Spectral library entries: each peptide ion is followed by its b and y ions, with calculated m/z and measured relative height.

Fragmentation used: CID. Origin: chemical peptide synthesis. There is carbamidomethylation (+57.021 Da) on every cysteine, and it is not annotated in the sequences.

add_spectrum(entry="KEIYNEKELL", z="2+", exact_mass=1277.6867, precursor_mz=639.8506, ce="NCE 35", mz_values=[245.186, 258.145, 316.187, 371.229, 373.208, 374.229, 389.193, 453.240, 502.324, 511.282, 517.761, 534.292, 574.303, 631.366, 648.335, 745.409, 777.378, 905.473, 908.472, 1021.556, 1034.515, 1147.599, 1150.599], intensity_values=[87, 88, 1, 218, 3, 14, 8, 17, 114, 3, 254, 158, 999, 122, 46, 105, 378, 236, 187, 204, 167, 22, 193], ann=["y2+", "b2+", "y5++", "b3+", "y6++", "y3+", "b6++", "b7++", "y4+", "y8++", "b8++", "b4+", "b9++", "y5+", "b5+", "y6+", "b6+", "b7+", "y7+", "y8+", "b8+", "b9+", "y9+"])

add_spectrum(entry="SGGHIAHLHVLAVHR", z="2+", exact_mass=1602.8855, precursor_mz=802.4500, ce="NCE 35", mz_values=[312.178, 330.664, 339.141, 387.206, 411.246, 416.251, 452.225, 472.793, 482.283, 505.270, 523.262, 541.323, 576.841, 595.367, 597.331, 633.383, 646.865, 660.321, 694.436, 701.913, 715.394, 730.423, 758.934, 773.405, 831.495, 910.464, 944.579, 1009.533, 1081.638, 1122.617, 1152.675, 1193.654, 1265.759, 1292.722, 1402.818, 1429.781, 1459.839], intensity_values=[88, 2, 156, 3, 99, 6, 245, 8, 202, 71, 286, 20, 41, 329, 22, 129, 5, 313, 270, 154, 39, 196, 42, 519, 892, 211, 613, 288, 938, 210, 999, 181, 178, 231, 9, 224, 1], ann=["y2+", "b7++", "b4+", "b8++", "y3+", "y7++", "b5+", "y8++", "y4+", "b10++", "b6+", "y9++", "y10++", "y5+", "b12++", "y11++", "b13++", "b7+", "y6+", "y12++", "b14++", "y13++", "y14++", "b8+", "y7+", "b9+", "y8+", "b10+", "y9+", "b11+", "y10+", "b12+", "y11+", "b13+", "y12+", "b14+", "y13+"])

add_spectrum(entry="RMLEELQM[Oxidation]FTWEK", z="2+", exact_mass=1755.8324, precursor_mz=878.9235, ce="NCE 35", mz_values=[276.155, 288.149, 401.233, 429.197, 462.235, 493.226, 524.252, 530.276, 563.282, 597.786, 614.289, 648.310, 659.318, 710.351, 735.353, 741.349, 772.402, 800.873, 805.871, 857.386, 900.461, 985.445, 1047.496, 1098.529, 1194.565, 1227.571, 1295.612, 1356.614, 1469.698, 1481.692, 1600.739, 1610.734], intensity_values=[69, 75, 143, 80, 724, 17, 95, 309, 535, 173, 69, 127, 401, 722, 424, 81, 385, 143, 806, 689, 824, 76, 999, 223, 812, 315, 908, 58, 93, 581, 66, 619], ann=["y2+", "b2+", "b3+", "y6++", "y3+", "y7++", "b8++", "b4+", "y4+", "b9++", "y9++", "b10++", "b5+", "y5+", "y11++", "b11++", "b6+", "y12++", "b12++", "y6+", "b7+", "y7+", "b8+", "y8+", "b9+", "y9+", "b10+", "y10+", "y11+", "b11+", "y12+", "b12+"])

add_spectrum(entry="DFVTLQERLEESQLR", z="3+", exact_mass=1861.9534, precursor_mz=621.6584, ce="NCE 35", mz_values=[175.119, 208.634, 252.150, 263.103, 288.203, 362.171, 381.193, 416.262, 437.735, 463.219, 495.256, 503.294, 515.786, 551.798, 576.303, 580.307, 616.320, 632.336, 644.336, 680.841, 700.878, 704.361, 724.357, 751.402, 761.379, 788.386, 800.936, 833.404, 844.928, 874.463, 874.471, 989.505, 1030.564, 1102.589, 1231.632, 1360.674, 1447.706], intensity_values=[4, 1, 1, 153, 27, 91, 6, 13, 10, 42, 65, 47, 39, 31, 31, 128, 1, 89, 248, 65, 193, 25, 11, 999, 60, 48, 843, 13, 21, 34, 34, 21, 3, 10, 2, 1, 1], ann=["y1+", "y3++", "y4++", "b2+", "y2+", "b3+", "y6++", "y3+", "y7++", "b4+", "b8++", "y4+", "y8++", "b9++", "b5+", "y9++", "b10++", "y5+", "y10++", "b11++", "y11++", "b6+", "b12++", "y12++", "y6+", "b13++", "y13++", "b7+", "b14++", "y7+", "y14++", "b8+", "y8+", "b9+", "b10+", "b11+", "b12+"])

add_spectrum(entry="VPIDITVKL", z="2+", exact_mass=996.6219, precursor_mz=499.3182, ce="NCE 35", mz_values=[197.128, 230.660, 260.197, 287.202, 310.213, 359.265, 401.258, 425.239, 449.784, 460.313, 538.324, 573.397, 639.371, 688.424, 738.440, 801.508, 866.535, 898.561], intensity_values=[73, 8, 50, 6, 120, 11, 52, 131, 999, 57, 25, 45, 37, 96, 151, 146, 80, 79], ann=["b2+", "y4++", "y2+", "y5++", "b3+", "y3+", "y7++", "b4+", "y8++", "y4+", "b5+", "y5+", "b6+", "y6+", "b7+", "y7+", "b8+", "y8+"])

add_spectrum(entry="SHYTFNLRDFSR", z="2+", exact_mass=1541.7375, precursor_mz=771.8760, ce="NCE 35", mz_values=[225.098, 262.151, 388.162, 397.219, 409.219, 432.206, 454.241, 489.209, 510.257, 524.246, 578.299, 636.278, 641.304, 659.831, 680.347, 684.820, 728.360, 750.321, 793.432, 863.405, 907.474, 1019.506, 1054.543, 1134.533, 1155.591, 1281.601, 1318.654, 1368.633, 1455.713], intensity_values=[72, 32, 153, 116, 589, 5, 4, 104, 33, 114, 32, 25, 78, 197, 30, 79, 147, 225, 24, 40, 14, 106, 20, 999, 23, 35, 14, 88, 1], ann=["b2+", "y2+", "b3+", "y6++", "y3+", "b7++", "y7++", "b4+", "b8++", "y4+", "y9++", "b5+", "b10++", "y10++", "y5+", "b11++", "y11++", "b6+", "y6+", "b7+", "y7+", "b8+", "y8+", "b9+", "y9+", "b10+", "y10+", "b11+", "y11+"])

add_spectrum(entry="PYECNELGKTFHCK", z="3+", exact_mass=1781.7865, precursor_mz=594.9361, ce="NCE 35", mz_values=[222.605, 261.123, 296.139, 307.143, 346.663, 390.166, 410.710, 439.221, 444.202, 495.763, 546.245, 550.197, 560.284, 591.271, 617.306, 664.240, 692.318, 697.321, 761.842, 793.282, 818.848, 820.413, 843.374, 877.435, 906.366, 963.388, 990.519, 1091.483, 1119.562, 1192.530, 1233.604, 1339.599, 1393.635, 1476.658, 1522.678], intensity_values=[2, 104, 4, 113, 27, 61, 18, 34, 52, 106, 61, 32, 19, 3, 38, 26, 151, 268, 999, 117, 68, 36, 777, 129, 37, 18, 32, 20, 4, 2, 4, 3, 1, 1, 1], ann=["y3++", "b2+", "y4++", "y2+", "y5++", "b3+", "y6++", "y7++", "y3+", "y8++", "b9++", "b4+", "y9++", "y4+", "y10++", "b5+", "y5+", "y11++", "y12++", "b6+", "b13++", "y6+", "y13++", "y7+", "b7+", "b8+", "y8+", "b9+", "y9+", "b10+", "y10+", "b11+", "y11+", "b12+", "y12+"])